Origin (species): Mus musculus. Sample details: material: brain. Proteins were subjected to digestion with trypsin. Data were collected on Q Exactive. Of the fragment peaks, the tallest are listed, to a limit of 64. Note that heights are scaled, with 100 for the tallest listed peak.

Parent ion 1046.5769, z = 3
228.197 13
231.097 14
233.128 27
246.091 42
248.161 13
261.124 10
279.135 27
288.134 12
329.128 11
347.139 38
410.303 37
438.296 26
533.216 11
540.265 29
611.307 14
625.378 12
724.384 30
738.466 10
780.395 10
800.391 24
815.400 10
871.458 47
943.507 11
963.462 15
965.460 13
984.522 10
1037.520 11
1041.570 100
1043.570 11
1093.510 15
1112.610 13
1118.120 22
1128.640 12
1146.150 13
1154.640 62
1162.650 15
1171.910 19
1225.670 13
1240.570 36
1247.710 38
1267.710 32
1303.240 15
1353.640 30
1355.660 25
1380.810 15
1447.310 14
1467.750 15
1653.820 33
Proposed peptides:
1. MNTWLGIFYGYKGLLLLLGIFLAYETK | 0.99
Error: +0.4 ppm; Bonds covered: 14 of 26; Source protein: Gamma-aminobutyric acid type B receptor subunit 1 (Gabbr1, Q9WV18); Neutral mass: 3136.709 Da
Identified fragments:
228.197 13 none
231.097 14 int(ET)
233.128 27 none
246.091 42 b2
248.161 13 y2
261.124 10 none
279.135 27 none
288.134 12 int(TW)
329.128 11 b3-H2O
347.139 38 b3
410.303 37 none
438.296 26 none
533.216 11 b4
540.265 29 y4
611.307 14 y5
625.378 12 none
724.384 30 y6
738.466 10 none
780.395 10 none
800.391 24 none
815.400 10 none
871.458 47 y7
943.507 11 none
963.462 15 b8
965.460 13 none
984.522 10 y8
1037.520 11 none
1041.570 100 y9
1043.570 11 none
1093.510 15 none
1112.610 13 none
1118.120 22 none
1128.640 12 none
1146.150 13 none
1154.640 62 y10
1162.650 15 none
1171.910 19 none
1225.670 13 none
1240.570 36 none
1247.710 38 none
1267.710 32 y11
1303.240 15 y23²⁺
1353.640 30 none
1355.660 25 none
1380.810 15 y12
1447.310 14 none
1467.750 15 none
1653.820 33 none